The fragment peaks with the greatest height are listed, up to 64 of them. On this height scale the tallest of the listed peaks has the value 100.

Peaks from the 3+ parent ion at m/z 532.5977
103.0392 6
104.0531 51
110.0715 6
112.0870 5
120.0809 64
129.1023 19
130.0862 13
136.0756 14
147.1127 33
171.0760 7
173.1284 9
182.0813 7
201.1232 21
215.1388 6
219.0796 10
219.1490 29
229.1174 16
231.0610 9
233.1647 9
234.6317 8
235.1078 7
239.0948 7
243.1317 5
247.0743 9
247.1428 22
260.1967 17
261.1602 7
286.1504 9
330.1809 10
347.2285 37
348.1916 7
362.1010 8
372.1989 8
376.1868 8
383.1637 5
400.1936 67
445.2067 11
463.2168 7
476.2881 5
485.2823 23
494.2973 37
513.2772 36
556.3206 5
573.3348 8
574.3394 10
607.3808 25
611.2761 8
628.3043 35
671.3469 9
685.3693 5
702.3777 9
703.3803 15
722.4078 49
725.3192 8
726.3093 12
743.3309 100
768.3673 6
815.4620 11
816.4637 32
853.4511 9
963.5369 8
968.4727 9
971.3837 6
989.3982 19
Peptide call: RENLDDMDLFSLK
Assignment confidence: secure
Alternative assignments: -
Chemical formula: C68H110N18O24S
Monoisotopic mass: 1594.7661 Da
Precursor error: +3.2 ppm
Species: Drosophila melanogaster
Precursor neutral mass: 1594.771 Da
Residues whose order the peaks leave open: R1-E2
Assigned peaks: [(743.3309, "b6+"), (400.1936, "b3+"), (120.0809, "Imm-F"), (104.0531, "Imm-M"), (722.4078, "y6+"), (347.2285, "y3+"), (494.2973, "y4+"), (513.2772, "b4+"), (628.3043, "b5+"), (147.1127, "y1+"), (607.3808, "y5+"), (485.2823, "a4+"), (201.1232, "internal SL"), (129.1023, "y1-H2O+"), (989.3982, "b8+"), (260.1967, "y2+"), (229.1174, "internal LD"), (130.0862, "y1-NH3+"), (726.3093, "b6-NH3+"), (219.0796, "internal DM-CO"), (330.1809, "internal LFS-H2O"), (286.1504, "b2+"), (247.0743, "internal DM"), (173.1284, "internal SL-CO"), (968.4727, "y8+"), (853.4511, "y7+"), (233.1647, "internal LF-CO"), (231.0610, "internal DD"), (611.2761, "b5-NH3+"), (725.3192, "b6-H2O+"), (362.1010, "internal DDM"), (372.1989, "a3+"), (376.1868, "internal DLF"), (261.1602, "internal LF"), (235.1078, "internal FS"), (463.2168, "internal DLFS"), (348.1916, "internal LFS"), (971.3837, "b8-H2O+"), (476.2881, "y4-H2O+"), (383.1637, "b3-NH3+"), (112.0870, "Imm-R-NH3")]

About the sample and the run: In terms of species, the sample is from Drosophila melanogaster. Digestion: trypsin. Fragmentation was carried out by HCD, with Q Exactive as the instrument.